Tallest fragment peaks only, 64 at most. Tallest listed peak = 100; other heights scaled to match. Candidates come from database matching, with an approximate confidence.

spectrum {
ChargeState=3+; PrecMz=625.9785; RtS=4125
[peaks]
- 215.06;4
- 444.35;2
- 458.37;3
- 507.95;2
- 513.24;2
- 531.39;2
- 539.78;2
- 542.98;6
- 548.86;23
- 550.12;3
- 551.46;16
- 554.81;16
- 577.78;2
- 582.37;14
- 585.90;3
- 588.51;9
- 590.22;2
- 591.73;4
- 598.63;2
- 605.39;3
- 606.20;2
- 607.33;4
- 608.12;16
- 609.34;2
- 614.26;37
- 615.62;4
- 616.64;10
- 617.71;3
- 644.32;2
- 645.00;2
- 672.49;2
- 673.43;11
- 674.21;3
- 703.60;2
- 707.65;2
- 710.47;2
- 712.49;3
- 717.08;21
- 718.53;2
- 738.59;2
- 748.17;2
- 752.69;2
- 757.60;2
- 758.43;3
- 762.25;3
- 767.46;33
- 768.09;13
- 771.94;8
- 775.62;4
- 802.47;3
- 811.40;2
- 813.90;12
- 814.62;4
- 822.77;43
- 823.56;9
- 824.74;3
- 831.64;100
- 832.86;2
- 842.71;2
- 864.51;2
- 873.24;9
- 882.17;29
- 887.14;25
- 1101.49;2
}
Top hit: ITQTSMLGELDDHFLR
Confidence: confident, 99%
Mods: none
Molecular formula: C81H130N22O27S
Calculated monoisotopic mass: 1874.9196 Da
Error: -3.2 ppm
Share of listed intensity explained: 57%
Backbone bonds with an ion: 9 of 15
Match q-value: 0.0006
Fragment assignments:
b2	215.06
b4	444.35
y7++	458.37
b5-H2O	513.24
y9++	551.46
y14+++	554.81
y15+++	588.51
y10++	608.12
y11++	673.43
b13-H2O++	712.49
y12++	717.08
y13++	767.46
y6	802.47
y14-H2O++ or y14-NH3++	822.77
y14++	831.64
y15-H2O++ or y15-NH3++	873.24
y15++	882.17
y9	1101.49

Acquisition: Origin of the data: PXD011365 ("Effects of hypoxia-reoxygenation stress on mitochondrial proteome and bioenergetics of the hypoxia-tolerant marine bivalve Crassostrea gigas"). Source organism: Magallana gigas. Sample conditions: material: gill mitochondria. The digest was prepared with trypsin. Frag. method: CID. The fragment scans are low resolution (about ±0.5 m/z).